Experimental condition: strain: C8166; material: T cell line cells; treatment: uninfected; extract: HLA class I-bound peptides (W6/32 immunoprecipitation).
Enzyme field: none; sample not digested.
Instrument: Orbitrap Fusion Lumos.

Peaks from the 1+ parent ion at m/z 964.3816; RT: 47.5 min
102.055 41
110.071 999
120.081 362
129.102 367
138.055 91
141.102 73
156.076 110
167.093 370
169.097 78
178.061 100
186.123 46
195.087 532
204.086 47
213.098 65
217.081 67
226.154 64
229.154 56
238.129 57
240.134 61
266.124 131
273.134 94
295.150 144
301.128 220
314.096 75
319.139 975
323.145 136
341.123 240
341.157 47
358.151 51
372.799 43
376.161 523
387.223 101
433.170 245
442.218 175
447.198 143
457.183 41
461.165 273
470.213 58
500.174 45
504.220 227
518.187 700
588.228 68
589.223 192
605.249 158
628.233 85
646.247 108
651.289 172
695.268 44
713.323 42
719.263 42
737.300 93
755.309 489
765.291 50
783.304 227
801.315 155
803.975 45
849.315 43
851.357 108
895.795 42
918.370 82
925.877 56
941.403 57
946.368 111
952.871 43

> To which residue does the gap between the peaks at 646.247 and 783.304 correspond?
A residue mass of 137.059, that of histidine (H), matches the observed gap of 137.057.

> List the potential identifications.
1) (pyro)-QSDFGAGHY: almost certain, 99%

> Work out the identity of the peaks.
110.071 immonium H, 120.081 immonium F, 167.093 internal-GH-CO, 195.087 internal-GH, 266.124 internal-AGH, 301.128 y2-H2O, 314.096 b3, 319.139 y2, 323.145 internal-GAGH, 358.151 y3-H2O, 376.161 y3, 433.170 a4, 447.198 y4, 461.165 b4, 500.174 b5-H2O, 504.220 y5, 518.187 b5, 589.223 b6, 628.233 b7-H2O, 646.247 b7, 651.289 y6, 755.309 a8, 765.291 b8-H2O, 783.304 b8, 946.368 p-H2O

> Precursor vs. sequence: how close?
A theoretical m/z of 964.3795 puts the error at +2.1 ppm.

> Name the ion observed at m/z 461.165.
Peak m/z 461.165 -> b4: the first 4 residues (QSDF), charge 1+.

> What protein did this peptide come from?
Histone acetyltransferase KAT6B (KAT6B, Q8WYB5), residues 1800 to 1808.

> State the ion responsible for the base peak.
The peak at m/z 110.071 is the ion immonium H, which here means the immonium ion of histidine.